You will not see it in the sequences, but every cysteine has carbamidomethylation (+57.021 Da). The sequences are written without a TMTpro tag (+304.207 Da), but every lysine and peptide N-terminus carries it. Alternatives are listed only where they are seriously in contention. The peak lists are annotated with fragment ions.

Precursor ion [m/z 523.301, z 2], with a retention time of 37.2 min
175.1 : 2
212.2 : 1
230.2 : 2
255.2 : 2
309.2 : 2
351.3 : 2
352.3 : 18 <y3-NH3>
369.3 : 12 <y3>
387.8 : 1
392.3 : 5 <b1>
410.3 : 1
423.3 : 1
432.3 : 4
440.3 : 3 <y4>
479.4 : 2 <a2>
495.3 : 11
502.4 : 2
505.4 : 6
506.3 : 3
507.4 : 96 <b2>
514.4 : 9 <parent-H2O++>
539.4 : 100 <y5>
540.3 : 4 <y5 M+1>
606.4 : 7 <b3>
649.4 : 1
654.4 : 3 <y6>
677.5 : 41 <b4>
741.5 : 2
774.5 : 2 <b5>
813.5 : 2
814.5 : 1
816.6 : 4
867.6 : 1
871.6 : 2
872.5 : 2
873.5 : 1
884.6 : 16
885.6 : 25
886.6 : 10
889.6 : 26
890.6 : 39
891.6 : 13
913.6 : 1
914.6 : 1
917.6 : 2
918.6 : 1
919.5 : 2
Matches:
- SDVAPPR - 0.99
PTMs: only the fixed ones; Molecular formula: C39[13C]7H77N11[15N]2O14; Calculated monoisotopic mass: 1044.5888 Da; Cleavages seen: 5 of 6; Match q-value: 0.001; Order not fixed by the main ion series: P6-R7

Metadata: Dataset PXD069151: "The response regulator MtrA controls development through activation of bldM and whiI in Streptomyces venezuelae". organism=Streptomyces venezuelae. Conditions of this sample: strain: NRRL B-65442; material: mycelium from agar colonies; time: 5 days; mixed channels: wild type and mtrA deletion, each on MYM agar and R2YE agar; genome: NZ_CP018074.1. Cleavage enzyme: trypsin. Note that the data were acquired on Orbitrap Eclipse with CID fragmentation. Fragments were measured at unit resolution, so match them within 0.5 m/z.